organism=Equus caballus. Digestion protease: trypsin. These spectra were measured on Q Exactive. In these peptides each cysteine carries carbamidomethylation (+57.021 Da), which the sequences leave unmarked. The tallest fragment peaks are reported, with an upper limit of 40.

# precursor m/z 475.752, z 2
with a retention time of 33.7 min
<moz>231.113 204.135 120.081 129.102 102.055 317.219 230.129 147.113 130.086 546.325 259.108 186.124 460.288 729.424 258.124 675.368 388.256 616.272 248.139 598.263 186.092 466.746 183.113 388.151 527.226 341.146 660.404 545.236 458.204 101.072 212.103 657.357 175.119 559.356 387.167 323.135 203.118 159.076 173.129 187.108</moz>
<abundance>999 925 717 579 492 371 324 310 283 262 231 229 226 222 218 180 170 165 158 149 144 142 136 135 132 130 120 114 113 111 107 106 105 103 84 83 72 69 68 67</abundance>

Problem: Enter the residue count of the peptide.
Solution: Its length is 9 residues.

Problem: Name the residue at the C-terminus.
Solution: K = lysine.

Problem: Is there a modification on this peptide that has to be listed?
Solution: Modifications to report: none.

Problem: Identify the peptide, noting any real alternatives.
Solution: QFEASALGK
Confidence in the match: secure, 99%

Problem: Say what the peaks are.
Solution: 101.072: a1; 102.055: imm(E); 120.081: imm(F); 129.102: y1-H2O; 130.086: y1-NH3; 147.113: y1; 159.076: AS internal; 186.124: y2-H2O; 187.108: y2-NH3; 204.135: y2; 248.139: a2; 258.124: b2-H2O; 259.108: b2-NH3; 317.219: y3; 387.167: b3-H2O; 388.151: b3-NH3; 388.256: y4; 458.204: b4-H2O; 466.746: precursor-H2O^2; 545.236: b5-H2O; 546.325: y6; 616.272: b6-H2O; 657.357: y7-H2O; 675.368: y7

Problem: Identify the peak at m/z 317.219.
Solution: The identity of the m/z 317.219 peak is y3: the last 3 residues (LGK), charge 1+.